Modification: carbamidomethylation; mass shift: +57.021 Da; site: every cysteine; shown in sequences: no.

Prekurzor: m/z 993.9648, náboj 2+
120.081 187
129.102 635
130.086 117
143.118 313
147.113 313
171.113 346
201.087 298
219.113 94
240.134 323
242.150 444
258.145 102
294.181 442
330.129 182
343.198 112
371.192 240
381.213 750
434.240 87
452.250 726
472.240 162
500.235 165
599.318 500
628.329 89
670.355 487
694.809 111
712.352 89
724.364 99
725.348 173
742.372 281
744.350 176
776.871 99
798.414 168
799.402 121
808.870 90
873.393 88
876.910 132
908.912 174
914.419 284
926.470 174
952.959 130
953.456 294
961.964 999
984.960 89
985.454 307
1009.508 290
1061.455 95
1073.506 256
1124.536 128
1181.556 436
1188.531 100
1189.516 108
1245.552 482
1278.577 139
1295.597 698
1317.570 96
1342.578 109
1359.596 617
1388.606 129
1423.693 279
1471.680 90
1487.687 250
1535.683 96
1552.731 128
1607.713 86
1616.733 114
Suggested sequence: GIAEEKNGDM[Oxidation]QQAFASFK
Confidence in the match: very high, 99%
Molecular formula: C85H131N23O30S | Precursor mass error: -0.1 ppm
Interpreted peaks:
120.081 187 "immonium F"
129.102 635 "y1-H2O"
130.086 117 "y1-NH3"
143.118 313 "a2"
147.113 313 "y1"
171.113 346 "b2"
201.087 298 "int. AE"
219.113 94 "int. AF"
240.134 323 "int. EK-H2O"
242.150 444 "b3"
258.145 102 "int. EK"
294.181 442 "y2"
330.129 182 "int. AEE"
343.198 112 "a4"
371.192 240 "b4"
381.213 750 "y3"
434.240 87 "y4-H2O"
452.250 726 "y4"
472.240 162 "a5"
500.235 165 "b5"
599.318 500 "y5"
628.329 89 "b6"
670.355 487 "y6"
694.809 111 "b13++"
712.352 89 "y13-CH4SO++"
724.364 99 "b7-H2O"
725.348 173 "b7-NH3"
742.372 281 "b7"
744.350 176 "y13++"
776.871 99 "y14-CH4SO++"
798.414 168 "y7"
799.402 121 "?"
808.870 90 "y14++"
873.393 88 "y15++"
876.910 132 "y16-CH4SO++"
908.912 174 "y16++"
914.419 284 "b9"
926.470 174 "y8"
952.959 130 "?"
953.456 294 "?"
961.964 999 "prec-CH4SO++"
984.960 89 "prec-H2O++"
985.454 307 "prec-NH3++"
1009.508 290 "y9-CH4SO"
1061.455 95 "b10"
1073.506 256 "y9"
1124.536 128 "y10-CH4SO"
1181.556 436 "y11-CH4SO"
1188.531 100 "y10"
1189.516 108 "b11"
1245.552 482 "y11"
1278.577 139 "?"
1295.597 698 "y12-CH4SO"
1317.570 96 "b12"
1342.578 109 "y12-NH3"
1359.596 617 "y12"
1388.606 129 "b13"
1423.693 279 "y13-CH4SO"
1471.680 90 "b14-CH4SO"
1487.687 250 "y13"
1535.683 96 "b14"
1552.731 128 "y14-CH4SO"
1607.713 86 "?"
1616.733 114 "y14"

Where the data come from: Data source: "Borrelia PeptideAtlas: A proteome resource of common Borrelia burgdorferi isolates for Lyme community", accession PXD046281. The origin of the sample is Borreliella burgdorferi. Recorded for this sample: run type: fraction series; strain: B31-5A4; extract: total proteome, high pH reversed-phase fractionation; fraction: fraction 2.